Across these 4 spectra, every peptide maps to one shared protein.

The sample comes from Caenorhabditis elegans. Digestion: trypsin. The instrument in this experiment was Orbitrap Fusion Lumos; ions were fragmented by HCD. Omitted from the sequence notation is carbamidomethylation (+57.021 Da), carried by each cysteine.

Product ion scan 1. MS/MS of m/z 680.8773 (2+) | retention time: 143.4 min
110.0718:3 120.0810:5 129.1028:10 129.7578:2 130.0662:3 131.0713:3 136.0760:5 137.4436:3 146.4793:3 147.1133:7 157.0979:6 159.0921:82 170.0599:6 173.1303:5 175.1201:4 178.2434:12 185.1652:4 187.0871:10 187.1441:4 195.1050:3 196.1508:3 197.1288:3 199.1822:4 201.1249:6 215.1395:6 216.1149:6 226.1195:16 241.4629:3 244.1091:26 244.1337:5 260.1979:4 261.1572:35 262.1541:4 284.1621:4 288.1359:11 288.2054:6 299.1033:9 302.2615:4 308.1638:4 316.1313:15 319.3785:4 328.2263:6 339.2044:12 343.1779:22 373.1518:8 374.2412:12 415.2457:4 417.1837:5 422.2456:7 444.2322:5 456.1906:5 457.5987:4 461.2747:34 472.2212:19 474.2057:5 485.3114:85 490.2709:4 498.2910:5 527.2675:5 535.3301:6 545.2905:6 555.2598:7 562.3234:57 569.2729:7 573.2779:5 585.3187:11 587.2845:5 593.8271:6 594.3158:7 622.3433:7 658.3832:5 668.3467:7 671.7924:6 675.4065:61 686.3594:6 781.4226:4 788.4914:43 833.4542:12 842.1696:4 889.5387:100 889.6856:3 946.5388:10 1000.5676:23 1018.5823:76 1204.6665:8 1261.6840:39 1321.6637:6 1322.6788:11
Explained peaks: 147.1133 [y1] | 261.1572 [y2] | 374.2412 [y3] | 461.2747 [y4] | 562.3234 [y5] | 675.4065 [y6] | 788.4914 [y7] | 889.5387 [y8] | 1018.5823 [y9] | 1204.6665 [y10] | 1261.6840 [y11] | 157.0979 [b2] | 343.1779 [b3] | 472.2212 [b4] | 686.3594 [b6] | 244.1337 [y2-NH3] | 545.2905 [y5-NH3] | 658.3832 [y6-NH3] | 1000.5676 [y9-H2O] | 593.8271 [y10-H2O++] | 594.3158 [y10-NH3++] | 622.3433 [y11-H2O++] | 555.2598 [b5-H2O] | 668.3467 [b6-H2O] | 781.4226 [b7-H2O] | 129.1028 [a2] | 173.1303 [internal-SI-CO] | 187.1441 [internal-TL-CO] | 197.1288 [internal-TL-H2O] | 201.1249 [internal-SI] | 215.1395 [internal-TL] | 216.1149 [internal-GW-CO] | 244.1091 [internal-GW] | 288.1359 [internal-WE-CO] | 316.1313 [internal-WE] | 328.2263 [internal-TLL] | 373.1518 [internal-GWE] | 159.0921 [imm W]
Call: VGWETLLTSINK, almost certain, 99%

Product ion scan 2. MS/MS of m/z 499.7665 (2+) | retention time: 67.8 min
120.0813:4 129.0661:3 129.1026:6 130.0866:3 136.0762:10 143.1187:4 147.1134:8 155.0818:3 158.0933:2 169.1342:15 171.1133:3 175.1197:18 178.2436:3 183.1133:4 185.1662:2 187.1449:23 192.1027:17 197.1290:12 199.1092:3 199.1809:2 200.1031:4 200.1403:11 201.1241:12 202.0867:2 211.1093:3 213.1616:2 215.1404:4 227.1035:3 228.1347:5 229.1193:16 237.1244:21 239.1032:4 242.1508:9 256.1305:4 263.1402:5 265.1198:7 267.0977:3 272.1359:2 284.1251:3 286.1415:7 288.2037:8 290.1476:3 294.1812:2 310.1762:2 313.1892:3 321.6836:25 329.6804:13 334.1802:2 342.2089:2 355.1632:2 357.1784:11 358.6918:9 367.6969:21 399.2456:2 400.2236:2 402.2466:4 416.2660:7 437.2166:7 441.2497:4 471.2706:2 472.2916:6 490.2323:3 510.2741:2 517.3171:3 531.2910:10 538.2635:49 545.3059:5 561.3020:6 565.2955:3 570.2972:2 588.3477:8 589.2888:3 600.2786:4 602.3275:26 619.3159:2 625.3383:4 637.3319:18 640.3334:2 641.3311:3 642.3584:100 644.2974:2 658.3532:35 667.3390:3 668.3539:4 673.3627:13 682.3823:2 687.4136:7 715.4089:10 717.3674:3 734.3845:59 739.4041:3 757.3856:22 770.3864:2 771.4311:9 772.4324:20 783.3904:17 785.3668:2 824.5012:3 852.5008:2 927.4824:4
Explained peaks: 175.1197 [y1] | 288.2037 [y2] | 416.2660 [y3] | 545.3059 [y4] | 642.3584 [y5] | 321.6836 [y5++] | 757.3856 [y6] | 129.0661 [b2] | 242.1508 [b3] | 357.1784 [b4] | 158.0933 [y1-NH3] | 625.3383 [y5-NH3] | 286.1415 [internal-GLD] | 355.1632 [internal-PEQ]
Call: AGLDPEQLR, almost certain, 99%

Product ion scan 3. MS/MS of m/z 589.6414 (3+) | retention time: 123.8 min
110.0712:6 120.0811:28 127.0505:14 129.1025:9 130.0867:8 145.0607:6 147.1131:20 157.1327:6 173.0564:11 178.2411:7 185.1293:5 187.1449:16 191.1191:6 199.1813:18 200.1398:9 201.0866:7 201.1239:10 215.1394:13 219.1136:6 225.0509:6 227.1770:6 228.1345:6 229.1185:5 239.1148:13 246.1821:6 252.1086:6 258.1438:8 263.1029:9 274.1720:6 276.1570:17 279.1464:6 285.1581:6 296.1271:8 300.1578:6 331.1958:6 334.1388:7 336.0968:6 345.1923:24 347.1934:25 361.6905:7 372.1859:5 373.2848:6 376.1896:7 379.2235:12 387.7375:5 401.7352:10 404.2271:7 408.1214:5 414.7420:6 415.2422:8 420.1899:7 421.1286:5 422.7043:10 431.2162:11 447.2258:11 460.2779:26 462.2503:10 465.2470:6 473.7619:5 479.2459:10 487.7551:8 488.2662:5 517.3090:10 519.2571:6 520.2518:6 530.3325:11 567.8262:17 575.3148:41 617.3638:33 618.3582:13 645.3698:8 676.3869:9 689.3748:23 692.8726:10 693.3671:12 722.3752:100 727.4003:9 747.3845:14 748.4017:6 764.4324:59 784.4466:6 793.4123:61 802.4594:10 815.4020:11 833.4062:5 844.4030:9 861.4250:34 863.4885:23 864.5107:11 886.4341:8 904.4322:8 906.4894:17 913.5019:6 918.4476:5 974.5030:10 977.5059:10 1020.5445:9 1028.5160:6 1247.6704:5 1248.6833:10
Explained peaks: 147.1131 [y1] | 276.1570 [y2] | 347.1934 [y3] | 460.2779 [y4] | 722.3752 [y6] | 361.6905 [y6++] | 793.4123 [y7] | 906.4894 [y8] | 1020.5445 [y9] | 1247.6704 [y11] | 692.8726 [y12++] | 173.0564 [b2] | 520.2518 [b5] | 747.3845 [b7] | 861.4250 [b8] | 431.2162 [b8++] | 974.5030 [b9] | 487.7551 [b9++] | 129.1025 [y1-H2O] | 130.0867 [y1-NH3] | 258.1438 [y2-H2O] | 844.4030 [b8-NH3] | 422.7043 [b8-NH3++] | 479.2459 [b9-NH3++] | 1028.5160 [b10-NH3] | 145.0607 [a2] | 157.1327 [internal-LA-CO] | 185.1293 [internal-LA] | 191.1191 [internal-AF-CO] | 200.1398 [internal-NL-CO] | 201.0866 [internal-AE] | 201.1239 [internal-DI-CO] | 219.1136 [internal-AF] | 228.1345 [internal-NL] | 229.1185 [internal-DI] | 252.1086 [internal-HN] | 263.1029 [internal-FD] | 300.1578 [internal-DIA] | 334.1388 [internal-AFD] | 376.1896 [internal-FDI] | 447.2258 [internal-LAFD] | 462.2503 [internal-PIHN] | 689.3748 [internal-PIHNLN] | 110.0712 [imm H] | 120.0811 [imm F]
Call: GDPIHNLNLAFDIAEK, almost certain, 99%
Probable second peptide in the scan: LTFASPDTAVFSNAVVK [z=3] - 215.1394 [b2] | 246.1821 [y2] | 530.3325 [y5] | 617.3638 [y6] | 764.4324 [y7] | 833.4062 [b8]

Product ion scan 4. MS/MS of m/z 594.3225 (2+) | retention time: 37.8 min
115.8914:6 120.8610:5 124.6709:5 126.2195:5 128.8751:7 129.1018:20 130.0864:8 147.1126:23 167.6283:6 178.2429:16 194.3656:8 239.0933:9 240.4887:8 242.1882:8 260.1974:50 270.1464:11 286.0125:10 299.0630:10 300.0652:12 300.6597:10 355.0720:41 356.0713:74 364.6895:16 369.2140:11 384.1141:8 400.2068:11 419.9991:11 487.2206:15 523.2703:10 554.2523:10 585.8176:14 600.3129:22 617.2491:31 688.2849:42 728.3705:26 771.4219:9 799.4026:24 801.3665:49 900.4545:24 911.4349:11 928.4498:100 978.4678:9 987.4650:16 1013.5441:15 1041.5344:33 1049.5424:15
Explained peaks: 147.1126 [y1] | 260.1974 [y2] | 600.3129 [b5] | 300.6597 [b5++] | 728.3705 [b6] | 364.6895 [b6++] | 799.4026 [b7] | 400.2068 [b7++] | 928.4498 [b8] | 1041.5344 [b9] | 129.1018 [y1-H2O] | 130.0864 [y1-NH3] | 242.1882 [y2-H2O] | 900.4545 [a8] | 1013.5441 [a9]
Call: RDSQLQAELK, almost certain, 99%

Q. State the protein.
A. Alpha-actinin, sarcomeric (atn-1, Q23158).

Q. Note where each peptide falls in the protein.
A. GDPIHNLNLAFDIAEK (205-220), RDSQLQAELK (646-655), VGWETLLTSINK (747-758), AGLDPEQLR (795-803).

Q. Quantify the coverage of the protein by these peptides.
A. Of the 920 residues in the protein, the peptides cover 47, or 5%.